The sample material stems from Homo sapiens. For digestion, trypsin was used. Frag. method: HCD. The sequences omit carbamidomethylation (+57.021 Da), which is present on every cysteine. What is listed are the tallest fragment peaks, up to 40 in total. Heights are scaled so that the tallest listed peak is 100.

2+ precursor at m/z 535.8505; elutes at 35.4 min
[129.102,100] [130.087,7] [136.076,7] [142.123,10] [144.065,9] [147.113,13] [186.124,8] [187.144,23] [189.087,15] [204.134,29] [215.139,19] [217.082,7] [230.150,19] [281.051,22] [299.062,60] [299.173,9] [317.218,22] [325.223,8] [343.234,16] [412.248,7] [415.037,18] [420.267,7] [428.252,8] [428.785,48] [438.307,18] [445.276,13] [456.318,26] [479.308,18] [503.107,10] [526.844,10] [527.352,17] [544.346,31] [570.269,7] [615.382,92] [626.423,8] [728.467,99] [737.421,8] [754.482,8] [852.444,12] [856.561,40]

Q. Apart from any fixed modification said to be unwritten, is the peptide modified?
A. No, there is none to report.

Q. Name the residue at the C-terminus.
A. Lysine [K].

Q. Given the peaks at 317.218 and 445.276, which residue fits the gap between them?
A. gap=128.058; residue=glutamine (Q); residue mass=128.059

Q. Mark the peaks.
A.
m/z 147.113: y1 +K
m/z 204.134: y2 +G
m/z 317.218: y3 +I
m/z 445.276: y4 +Q
m/z 544.346: y5 +V
m/z 615.382: y6 +A
m/z 728.467: y7 +L
m/z 856.561: y8 +K
m/z 428.785: y8^2+
m/z 479.308: y9^2+ +T
m/z 215.139: b2 +LT
m/z 343.234: b3 +K
m/z 456.318: b4 +L
m/z 527.352: b5 +A
m/z 626.423: b6 +V
m/z 754.482: b7 +Q
m/z 129.102: y1-H2O
m/z 130.087: y1-NH3
m/z 186.124: y2-H2O
m/z 428.252: y4-NH3
m/z 420.267: y8-NH3^2+
m/z 325.223: b3-H2O
m/z 438.307: b4-H2O
m/z 187.144: a2
m/z 526.844: parent-H2O^2+
m/z 230.150: int. TK
m/z 299.173: int. AVQ

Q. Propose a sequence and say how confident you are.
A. {"LTKLAVQIGK": "99%"}

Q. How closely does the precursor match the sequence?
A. By calculation the m/z is 535.8502, which means an error of +0.5 ppm.

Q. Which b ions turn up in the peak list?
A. b2, b3, b4, b5, b6 and b7.